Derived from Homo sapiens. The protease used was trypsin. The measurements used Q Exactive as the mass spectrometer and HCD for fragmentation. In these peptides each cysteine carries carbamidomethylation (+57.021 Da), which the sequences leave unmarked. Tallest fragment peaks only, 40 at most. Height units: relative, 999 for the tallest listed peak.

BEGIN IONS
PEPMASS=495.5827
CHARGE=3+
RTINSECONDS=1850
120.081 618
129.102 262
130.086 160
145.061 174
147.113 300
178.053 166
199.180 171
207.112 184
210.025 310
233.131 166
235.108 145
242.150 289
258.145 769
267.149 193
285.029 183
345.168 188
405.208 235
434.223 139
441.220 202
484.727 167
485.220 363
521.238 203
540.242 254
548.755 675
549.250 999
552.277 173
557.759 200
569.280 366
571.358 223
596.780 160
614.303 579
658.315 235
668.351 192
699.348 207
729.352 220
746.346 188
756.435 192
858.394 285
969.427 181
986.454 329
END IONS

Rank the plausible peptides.
SGLLQQEASHTGEK (prob. 99%)

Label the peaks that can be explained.
147.113 -> y1 +K | 434.223 -> y4 +TGE | 658.315 -> y6 +SH | 729.352 -> y7 +A | 858.394 -> y8 +E | 986.454 -> y9 +Q | 557.759 -> y10++ +Q | 614.303 -> y11++ +L | 699.348 -> y13++ +GL | 145.061 -> b2 +SG | 258.145 -> b3 +L | 129.102 -> y1-H2O | 130.086 -> y1-NH3 | 969.427 -> y9-NH3 | 484.727 -> y9-H2O++ | 485.220 -> y9-NH3++ | 548.755 -> y10-H2O++ | 549.250 -> y10-NH3++ | 596.780 -> b12-NH3++ | 242.150 -> LQ internal

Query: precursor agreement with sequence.
Since the calculated m/z is 495.5828, the error works out to -0.3 ppm.

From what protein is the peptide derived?
Zinc finger protein 814 (ZNF814, B7Z6K7), residues 183 to 196 (other genes whose proteins hold it: 1).

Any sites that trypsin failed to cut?
There are none.

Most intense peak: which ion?
The m/z 549.250 peak is y10-NH3++, meaning the last 10 residues (QQEASHTGEK), charge 2+ after loss of ammonia.